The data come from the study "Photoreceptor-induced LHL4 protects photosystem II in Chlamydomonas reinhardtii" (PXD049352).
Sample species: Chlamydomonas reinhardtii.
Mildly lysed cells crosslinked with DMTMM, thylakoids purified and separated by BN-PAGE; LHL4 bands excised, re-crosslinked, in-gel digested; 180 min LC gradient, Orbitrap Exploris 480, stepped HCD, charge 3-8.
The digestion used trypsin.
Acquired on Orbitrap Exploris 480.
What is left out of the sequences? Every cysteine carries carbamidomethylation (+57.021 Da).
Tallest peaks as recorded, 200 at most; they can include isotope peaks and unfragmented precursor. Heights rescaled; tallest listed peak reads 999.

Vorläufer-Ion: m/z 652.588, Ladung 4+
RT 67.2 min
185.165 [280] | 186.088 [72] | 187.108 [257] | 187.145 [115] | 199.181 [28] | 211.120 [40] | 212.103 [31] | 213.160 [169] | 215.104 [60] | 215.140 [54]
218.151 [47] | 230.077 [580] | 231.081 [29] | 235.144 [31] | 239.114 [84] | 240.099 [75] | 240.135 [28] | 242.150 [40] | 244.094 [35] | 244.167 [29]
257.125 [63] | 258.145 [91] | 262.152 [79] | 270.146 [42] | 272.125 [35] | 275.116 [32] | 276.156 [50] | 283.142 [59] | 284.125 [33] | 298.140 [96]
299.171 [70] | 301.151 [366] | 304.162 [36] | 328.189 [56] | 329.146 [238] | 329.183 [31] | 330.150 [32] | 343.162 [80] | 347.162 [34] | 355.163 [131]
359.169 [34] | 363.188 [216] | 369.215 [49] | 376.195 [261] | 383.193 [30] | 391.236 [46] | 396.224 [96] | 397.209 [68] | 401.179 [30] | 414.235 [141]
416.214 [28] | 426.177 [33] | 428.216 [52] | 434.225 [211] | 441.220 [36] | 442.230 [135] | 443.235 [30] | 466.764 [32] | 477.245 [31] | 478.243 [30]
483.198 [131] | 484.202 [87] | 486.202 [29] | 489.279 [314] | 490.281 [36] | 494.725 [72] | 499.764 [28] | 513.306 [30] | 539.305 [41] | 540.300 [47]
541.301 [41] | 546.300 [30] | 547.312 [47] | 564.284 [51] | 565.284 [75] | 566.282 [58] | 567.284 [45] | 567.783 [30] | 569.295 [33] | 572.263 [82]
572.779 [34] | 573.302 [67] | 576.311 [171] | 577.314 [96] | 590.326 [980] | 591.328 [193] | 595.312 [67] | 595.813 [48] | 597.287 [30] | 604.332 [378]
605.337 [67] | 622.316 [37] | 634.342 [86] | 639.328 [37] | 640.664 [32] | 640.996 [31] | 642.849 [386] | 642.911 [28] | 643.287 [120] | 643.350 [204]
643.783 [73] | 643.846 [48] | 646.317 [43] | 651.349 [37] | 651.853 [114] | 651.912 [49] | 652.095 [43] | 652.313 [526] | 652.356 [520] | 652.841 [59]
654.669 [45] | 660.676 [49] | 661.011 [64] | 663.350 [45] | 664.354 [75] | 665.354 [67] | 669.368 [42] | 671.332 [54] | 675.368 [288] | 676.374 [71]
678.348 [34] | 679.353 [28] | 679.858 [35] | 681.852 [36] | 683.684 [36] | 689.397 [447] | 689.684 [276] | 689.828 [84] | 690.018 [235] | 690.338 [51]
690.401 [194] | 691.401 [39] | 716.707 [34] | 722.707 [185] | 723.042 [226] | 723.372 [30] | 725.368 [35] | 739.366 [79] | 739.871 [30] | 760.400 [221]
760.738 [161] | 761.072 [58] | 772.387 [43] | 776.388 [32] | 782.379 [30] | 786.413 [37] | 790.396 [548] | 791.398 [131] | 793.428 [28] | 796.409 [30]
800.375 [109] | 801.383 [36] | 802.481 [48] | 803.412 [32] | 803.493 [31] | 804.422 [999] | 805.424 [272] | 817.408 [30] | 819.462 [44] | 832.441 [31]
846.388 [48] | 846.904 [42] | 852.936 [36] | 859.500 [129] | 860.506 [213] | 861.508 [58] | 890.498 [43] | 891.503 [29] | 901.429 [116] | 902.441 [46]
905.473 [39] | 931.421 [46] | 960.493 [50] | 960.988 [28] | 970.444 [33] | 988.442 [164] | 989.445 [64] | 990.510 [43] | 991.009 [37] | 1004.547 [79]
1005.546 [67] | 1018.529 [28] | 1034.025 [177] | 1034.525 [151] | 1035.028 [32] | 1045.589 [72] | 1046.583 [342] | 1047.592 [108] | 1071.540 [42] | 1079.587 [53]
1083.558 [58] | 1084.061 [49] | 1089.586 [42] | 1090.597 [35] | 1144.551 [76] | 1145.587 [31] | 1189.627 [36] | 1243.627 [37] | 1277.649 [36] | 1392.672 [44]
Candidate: GGDVLVSEDAGLASEKFKDVTINSR
ID confidence: secure, 99%
Mods: none | Monoisotopic mass: 2606.3188 Da | Explained intensity: 44% | Protein's organism: Chlamydomonas reinhardtii | Observed mass: 2606.323 Da
Annotation:
185.165: internal VL-CO
187.108: internal VS
187.145: internal TI-CO
213.160: internal VL
215.104: internal DV
215.140: internal TI
230.077: b3
231.081: b3 isotope
240.135: internal EK-H2O
242.150: internal AGL
244.094: internal DAG
258.145: internal EK
262.152: y2
272.125: internal GDV
301.151: a4
328.189: internal DVL
329.146: b4
329.183: internal TIN
330.150: b4 isotope
359.169: y3-NH3
376.195: y3
414.235: a5
416.214: internal ASEK
442.230: b5
443.235: b5 isotope
466.764: y8++
489.279: y4
490.281: y4 isotope
540.300: y9++
573.302: y5-NH3
590.326: y5
591.328: y5 isotope
660.676: y18+++
661.011: y18+++ isotope
689.397: y6
689.684: y19+++
690.018: y19+++ isotope
722.707: y20+++
723.042: y20+++ isotope
723.372: y20+++ 2nd isotope
739.366: b8-H2O
760.400: y21+++
760.738: y21+++ isotope
761.072: y21+++ 2nd isotope
786.413: y7-H2O
793.428: y22+++
804.422: y7
805.424: y7 isotope
990.510: y18++
991.009: y18++ isotope
1034.025: y19++
1034.525: y19++ isotope
1035.028: y19++ 2nd isotope
1079.587: y9
1083.558: y20++
1084.061: y20++ isotope
1189.627: y22++
Further peaks fit a co-eluting peptide: QQWGLIVNTSR (2+), giving b2 257.125, y4 477.245, y5 576.311, y7 802.481, y8 859.500